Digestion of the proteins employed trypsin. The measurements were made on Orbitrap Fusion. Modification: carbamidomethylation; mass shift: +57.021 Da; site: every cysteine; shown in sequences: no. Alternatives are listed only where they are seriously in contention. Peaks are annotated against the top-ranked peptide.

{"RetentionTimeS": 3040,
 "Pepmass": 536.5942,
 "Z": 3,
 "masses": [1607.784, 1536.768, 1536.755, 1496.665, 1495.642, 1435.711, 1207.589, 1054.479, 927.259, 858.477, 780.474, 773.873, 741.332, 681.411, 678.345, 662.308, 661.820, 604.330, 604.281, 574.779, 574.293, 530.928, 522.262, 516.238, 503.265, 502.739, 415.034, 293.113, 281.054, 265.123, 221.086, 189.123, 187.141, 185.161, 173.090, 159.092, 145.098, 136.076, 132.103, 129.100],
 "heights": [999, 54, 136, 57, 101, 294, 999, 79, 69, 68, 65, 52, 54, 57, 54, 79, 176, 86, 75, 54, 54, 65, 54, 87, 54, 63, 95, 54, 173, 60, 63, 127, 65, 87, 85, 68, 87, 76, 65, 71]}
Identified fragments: nothing assigned
Ranking: not identified